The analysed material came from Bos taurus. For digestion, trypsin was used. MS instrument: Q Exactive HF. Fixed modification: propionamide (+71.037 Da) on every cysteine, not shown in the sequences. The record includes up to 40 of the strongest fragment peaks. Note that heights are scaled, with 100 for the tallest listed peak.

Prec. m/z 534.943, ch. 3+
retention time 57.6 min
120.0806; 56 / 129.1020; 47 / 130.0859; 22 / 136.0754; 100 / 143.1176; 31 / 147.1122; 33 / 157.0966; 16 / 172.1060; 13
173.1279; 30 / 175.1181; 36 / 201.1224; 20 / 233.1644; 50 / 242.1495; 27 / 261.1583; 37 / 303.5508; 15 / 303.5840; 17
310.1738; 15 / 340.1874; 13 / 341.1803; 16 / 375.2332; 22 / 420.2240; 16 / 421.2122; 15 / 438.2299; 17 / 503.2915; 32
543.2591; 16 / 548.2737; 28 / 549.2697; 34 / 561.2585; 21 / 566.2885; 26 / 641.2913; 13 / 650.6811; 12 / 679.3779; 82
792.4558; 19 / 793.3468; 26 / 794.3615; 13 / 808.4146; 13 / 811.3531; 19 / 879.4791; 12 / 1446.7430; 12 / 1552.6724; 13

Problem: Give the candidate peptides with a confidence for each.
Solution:
1. SPGVGYYSILQQYK (secure, 99%)

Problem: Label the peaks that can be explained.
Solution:
  129.1020 y1-H2O
  130.0859 y1-NH3
  136.0754 Y immonium
  147.1122 y1
  157.0966 a2
  173.1279 int SI-CO
  201.1224 int SI
  242.1495 int LQ
  310.1738 y2
  340.1874 y5 2+
  341.1803 b4
  420.2240 y3-H2O
  421.2122 y3-NH3
  438.2299 y3
  543.2591 b6-H2O
  549.2697 y4-NH3
  561.2585 b6
  566.2885 y4
  679.3779 y5
  792.4558 y6
  793.3468 b8-H2O
  811.3531 b8
  879.4791 y7

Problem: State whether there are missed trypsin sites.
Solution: No site was missed.

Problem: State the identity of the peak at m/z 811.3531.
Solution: That's b8 at m/z 811.3531, in other words the first 8 residues (SPGVGYYS), charge 1+.